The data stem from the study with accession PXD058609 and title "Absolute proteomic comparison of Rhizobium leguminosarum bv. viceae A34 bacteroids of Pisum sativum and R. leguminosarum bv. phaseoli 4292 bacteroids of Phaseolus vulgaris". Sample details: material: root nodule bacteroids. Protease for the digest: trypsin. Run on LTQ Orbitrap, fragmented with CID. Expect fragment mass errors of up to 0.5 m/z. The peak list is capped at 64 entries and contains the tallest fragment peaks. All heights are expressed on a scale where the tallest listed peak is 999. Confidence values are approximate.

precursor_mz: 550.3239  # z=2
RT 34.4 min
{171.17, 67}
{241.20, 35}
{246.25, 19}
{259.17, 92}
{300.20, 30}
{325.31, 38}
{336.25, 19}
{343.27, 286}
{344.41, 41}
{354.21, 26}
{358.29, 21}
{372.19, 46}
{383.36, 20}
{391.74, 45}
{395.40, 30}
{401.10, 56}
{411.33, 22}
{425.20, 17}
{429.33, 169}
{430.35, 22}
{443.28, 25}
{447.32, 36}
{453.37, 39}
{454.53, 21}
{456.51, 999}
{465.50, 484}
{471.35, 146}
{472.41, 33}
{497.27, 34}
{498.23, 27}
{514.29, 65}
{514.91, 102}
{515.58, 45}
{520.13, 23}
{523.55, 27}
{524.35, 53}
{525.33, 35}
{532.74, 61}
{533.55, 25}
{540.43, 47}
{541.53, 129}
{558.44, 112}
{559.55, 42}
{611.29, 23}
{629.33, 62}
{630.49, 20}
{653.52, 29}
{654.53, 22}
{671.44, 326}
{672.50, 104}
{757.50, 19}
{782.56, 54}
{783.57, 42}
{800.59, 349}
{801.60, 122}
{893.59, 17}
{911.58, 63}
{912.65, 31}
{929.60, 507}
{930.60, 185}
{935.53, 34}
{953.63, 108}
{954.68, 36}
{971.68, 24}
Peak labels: [(246.25, "y2 +VK"), (343.27, "y3 +P"), (471.35, "y4 +K"), (558.44, "y5 +S"), (671.44, "y6 +I"), (800.59, "y7 +E"), (929.60, "y8 +E"), (465.50, "y8 2+"), (514.91, "y9 2+ +V"), (171.17, "b2 +AV"), (300.20, "b3 +E"), (429.33, "b4 +E"), (629.33, "b6 +IS"), (757.50, "b7 +K"), (953.63, "b9 +PV"), (325.31, "y3-H2O"), (453.37, "y4-H2O"), (540.43, "y5-H2O"), (653.52, "y6-H2O"), (782.56, "y7-H2O"), (911.58, "y8-H2O"), (456.51, "y8-H2O 2+"), (411.33, "b4-H2O"), (524.35, "b5-H2O"), (611.29, "b6-H2O"), (935.53, "b9-H2O"), (541.53, "prec-H2O 2+"), (430.35, "b4 isotope"), (472.41, "y4 isotope"), (559.55, "y5 isotope"), (630.49, "b6 isotope"), (672.50, "y6 isotope"), (801.60, "y7 isotope"), (930.60, "y8 isotope"), (954.68, "b9 isotope")]
Match: AVEEISKPVK (99%)
Monoisotopic mass: 1098.6285 Da | Mass error: +4.3 ppm | Explained intensity: 83% | Bond coverage: 9 of 9 | Order not shown by the fragments: none